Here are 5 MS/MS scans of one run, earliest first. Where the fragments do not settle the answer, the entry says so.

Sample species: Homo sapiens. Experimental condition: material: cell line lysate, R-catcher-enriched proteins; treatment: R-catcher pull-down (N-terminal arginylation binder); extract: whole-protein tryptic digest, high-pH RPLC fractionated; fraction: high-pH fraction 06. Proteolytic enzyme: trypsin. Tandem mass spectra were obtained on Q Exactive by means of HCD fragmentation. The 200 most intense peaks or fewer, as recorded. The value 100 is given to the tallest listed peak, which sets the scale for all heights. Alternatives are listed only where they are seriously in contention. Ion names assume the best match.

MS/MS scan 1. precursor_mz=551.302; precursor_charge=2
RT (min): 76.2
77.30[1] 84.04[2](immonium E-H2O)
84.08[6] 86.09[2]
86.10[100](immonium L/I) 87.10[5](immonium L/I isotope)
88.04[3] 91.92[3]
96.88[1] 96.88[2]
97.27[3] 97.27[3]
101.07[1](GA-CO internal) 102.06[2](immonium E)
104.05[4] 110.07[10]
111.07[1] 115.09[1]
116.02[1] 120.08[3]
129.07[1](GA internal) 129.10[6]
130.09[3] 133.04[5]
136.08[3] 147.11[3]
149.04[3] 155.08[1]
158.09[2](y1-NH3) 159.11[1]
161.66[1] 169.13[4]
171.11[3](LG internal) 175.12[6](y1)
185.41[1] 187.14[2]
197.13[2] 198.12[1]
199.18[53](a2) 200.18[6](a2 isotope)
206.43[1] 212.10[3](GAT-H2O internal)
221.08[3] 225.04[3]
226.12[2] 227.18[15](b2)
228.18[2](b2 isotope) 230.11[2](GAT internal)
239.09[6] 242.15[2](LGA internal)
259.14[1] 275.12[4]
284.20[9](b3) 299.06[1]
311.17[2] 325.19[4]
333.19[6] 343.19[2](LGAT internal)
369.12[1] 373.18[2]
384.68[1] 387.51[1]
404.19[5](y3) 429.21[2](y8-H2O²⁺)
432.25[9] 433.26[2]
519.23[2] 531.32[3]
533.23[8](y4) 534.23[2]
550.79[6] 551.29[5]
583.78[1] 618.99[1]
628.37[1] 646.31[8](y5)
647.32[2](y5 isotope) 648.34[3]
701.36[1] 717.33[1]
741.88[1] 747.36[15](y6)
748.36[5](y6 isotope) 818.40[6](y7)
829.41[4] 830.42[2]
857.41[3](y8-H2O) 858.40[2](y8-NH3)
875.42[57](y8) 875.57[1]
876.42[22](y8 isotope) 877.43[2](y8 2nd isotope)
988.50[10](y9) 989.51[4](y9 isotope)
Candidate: ILGATIENS[Formyl]R - highly likely, 90%
PTMs: formylation on S9
Residues the ladder does not order: N8-S9

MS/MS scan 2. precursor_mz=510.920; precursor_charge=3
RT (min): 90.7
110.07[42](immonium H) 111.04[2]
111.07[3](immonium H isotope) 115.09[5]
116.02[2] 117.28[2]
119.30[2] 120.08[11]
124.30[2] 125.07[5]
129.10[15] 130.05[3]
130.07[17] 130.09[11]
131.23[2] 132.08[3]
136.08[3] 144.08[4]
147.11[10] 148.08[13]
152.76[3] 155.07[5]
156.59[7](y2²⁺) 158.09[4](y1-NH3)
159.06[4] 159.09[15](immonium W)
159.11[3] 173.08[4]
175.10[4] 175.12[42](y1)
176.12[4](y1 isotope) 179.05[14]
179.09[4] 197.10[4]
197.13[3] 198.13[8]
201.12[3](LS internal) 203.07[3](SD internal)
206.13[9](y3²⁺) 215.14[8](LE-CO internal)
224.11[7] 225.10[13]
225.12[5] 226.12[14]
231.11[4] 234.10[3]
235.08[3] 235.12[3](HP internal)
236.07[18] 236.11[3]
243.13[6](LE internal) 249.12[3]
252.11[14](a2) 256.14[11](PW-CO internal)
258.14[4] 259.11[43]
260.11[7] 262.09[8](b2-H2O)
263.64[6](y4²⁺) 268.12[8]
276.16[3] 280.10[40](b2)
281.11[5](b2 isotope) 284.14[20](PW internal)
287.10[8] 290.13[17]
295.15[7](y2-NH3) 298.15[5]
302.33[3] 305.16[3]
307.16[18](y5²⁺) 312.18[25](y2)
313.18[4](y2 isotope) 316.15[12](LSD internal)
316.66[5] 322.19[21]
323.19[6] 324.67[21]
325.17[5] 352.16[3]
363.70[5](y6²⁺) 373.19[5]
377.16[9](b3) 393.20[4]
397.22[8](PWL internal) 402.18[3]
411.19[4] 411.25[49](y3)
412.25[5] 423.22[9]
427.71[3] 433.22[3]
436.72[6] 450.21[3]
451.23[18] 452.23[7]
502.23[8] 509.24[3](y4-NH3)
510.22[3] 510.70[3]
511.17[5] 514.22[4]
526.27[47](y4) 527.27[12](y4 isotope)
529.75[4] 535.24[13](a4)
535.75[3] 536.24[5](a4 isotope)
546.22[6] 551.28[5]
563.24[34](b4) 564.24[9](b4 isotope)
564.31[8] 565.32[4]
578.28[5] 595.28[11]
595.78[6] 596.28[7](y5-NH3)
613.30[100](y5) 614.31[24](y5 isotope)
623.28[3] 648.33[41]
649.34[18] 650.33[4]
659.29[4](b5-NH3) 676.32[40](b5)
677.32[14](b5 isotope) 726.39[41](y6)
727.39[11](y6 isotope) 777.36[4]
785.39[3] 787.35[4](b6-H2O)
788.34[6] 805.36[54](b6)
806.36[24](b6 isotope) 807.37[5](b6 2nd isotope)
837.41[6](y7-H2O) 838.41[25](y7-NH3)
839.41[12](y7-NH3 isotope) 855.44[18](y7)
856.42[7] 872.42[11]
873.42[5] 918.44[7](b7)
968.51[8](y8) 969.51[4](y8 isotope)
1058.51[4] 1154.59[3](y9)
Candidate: [Formyl]-NHPWLELSDVHR - more likely than not, 80%

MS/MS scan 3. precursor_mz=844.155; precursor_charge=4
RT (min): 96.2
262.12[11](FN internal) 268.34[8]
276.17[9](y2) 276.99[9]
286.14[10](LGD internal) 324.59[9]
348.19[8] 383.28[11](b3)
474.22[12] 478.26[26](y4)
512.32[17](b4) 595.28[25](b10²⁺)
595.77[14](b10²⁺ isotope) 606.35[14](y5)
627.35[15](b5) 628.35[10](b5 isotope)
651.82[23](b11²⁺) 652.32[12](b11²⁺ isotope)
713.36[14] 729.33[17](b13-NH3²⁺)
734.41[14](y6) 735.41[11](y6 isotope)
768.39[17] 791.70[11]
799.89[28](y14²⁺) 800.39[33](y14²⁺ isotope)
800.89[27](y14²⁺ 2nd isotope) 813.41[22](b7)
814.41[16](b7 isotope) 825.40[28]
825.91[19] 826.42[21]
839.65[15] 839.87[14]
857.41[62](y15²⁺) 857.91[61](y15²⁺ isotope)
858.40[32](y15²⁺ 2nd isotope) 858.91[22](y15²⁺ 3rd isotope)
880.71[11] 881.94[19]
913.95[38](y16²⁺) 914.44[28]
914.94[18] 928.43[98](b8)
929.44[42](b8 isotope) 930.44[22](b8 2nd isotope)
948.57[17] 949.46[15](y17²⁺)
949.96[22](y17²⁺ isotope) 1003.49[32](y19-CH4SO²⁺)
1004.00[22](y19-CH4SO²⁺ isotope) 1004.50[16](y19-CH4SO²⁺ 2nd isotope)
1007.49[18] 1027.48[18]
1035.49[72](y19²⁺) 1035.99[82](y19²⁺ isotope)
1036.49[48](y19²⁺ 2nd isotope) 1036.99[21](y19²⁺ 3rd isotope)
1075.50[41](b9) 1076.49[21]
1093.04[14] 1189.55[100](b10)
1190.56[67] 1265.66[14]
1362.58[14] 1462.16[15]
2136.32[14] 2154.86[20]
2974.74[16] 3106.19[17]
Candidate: RLLEDGEDFNLGDALDSSNSM[Oxidation]QTIQKTTTR at M+2 - almost certain, 98%
PTMs: oxidation on M21
Residues the ladder does not order: R1-L3, G6-E7, G12-D13, S17-I24, T29-R30

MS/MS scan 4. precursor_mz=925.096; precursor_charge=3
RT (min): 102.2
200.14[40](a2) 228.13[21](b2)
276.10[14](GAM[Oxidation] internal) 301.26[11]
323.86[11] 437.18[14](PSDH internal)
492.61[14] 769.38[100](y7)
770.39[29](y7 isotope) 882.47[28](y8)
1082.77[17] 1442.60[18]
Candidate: NLDEC[Carbamidomethyl]LEGAM[Oxidation]VEGDVELLPSDHSVK at M+1 - about even, 60%

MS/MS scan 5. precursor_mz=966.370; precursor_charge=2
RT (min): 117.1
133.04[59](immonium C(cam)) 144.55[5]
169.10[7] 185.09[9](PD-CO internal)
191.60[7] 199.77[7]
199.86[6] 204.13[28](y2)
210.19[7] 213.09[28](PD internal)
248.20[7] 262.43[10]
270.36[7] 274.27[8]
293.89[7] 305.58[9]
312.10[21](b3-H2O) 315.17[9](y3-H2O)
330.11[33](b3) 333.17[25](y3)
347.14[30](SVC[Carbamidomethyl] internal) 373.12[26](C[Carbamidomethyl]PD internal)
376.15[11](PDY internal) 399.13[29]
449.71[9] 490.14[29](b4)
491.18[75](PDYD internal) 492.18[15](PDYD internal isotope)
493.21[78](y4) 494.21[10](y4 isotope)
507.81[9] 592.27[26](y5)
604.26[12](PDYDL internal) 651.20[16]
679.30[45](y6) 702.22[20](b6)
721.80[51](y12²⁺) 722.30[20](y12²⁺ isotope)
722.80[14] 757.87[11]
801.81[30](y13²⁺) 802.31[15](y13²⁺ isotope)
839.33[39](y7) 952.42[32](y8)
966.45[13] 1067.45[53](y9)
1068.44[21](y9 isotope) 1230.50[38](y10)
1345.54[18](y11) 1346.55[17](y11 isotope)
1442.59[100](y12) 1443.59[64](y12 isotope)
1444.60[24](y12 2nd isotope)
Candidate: C[Pyro-carbamidomethyl]SVC[Carbamidomethyl]PDYDLC[Carbamidomethyl]SVC[Carbamidomethyl]EGK - more likely than not, 70%